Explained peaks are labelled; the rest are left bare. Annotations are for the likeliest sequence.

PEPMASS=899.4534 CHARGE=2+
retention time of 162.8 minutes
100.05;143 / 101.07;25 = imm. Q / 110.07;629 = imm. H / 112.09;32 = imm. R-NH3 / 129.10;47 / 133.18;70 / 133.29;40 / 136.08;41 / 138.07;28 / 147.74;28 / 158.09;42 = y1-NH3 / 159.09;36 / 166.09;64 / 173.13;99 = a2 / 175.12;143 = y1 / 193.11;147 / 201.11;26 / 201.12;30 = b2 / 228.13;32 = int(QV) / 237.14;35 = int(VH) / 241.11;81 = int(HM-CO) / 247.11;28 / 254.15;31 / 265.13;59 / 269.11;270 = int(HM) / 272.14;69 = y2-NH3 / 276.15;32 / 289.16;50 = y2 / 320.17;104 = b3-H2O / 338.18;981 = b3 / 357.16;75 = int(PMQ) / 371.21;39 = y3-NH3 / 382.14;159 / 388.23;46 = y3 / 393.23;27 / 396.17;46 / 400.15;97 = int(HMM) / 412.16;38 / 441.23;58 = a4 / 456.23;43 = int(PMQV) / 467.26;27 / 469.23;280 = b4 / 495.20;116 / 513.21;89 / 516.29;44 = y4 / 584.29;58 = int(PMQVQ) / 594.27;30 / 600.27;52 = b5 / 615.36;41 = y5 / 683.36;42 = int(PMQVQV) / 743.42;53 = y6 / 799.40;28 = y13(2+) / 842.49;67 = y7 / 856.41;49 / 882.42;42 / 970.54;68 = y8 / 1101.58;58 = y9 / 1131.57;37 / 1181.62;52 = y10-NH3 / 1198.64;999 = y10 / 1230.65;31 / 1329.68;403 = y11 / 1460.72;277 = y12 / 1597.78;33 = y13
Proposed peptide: TVHMMPMQVQVQVNR - firm
Mods: none; Chemical formula: C75H128N24O21S3; Intensity explained: 79%; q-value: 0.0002; Measured neutral mass: 1796.892 Da

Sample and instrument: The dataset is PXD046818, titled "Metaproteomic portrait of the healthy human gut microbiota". The sample: organism: human gut metagenome; material: feces; clinical group: healthy. Digestion of the proteins employed trypsin. Which instrument and fragmentation? orbitrap and HCD.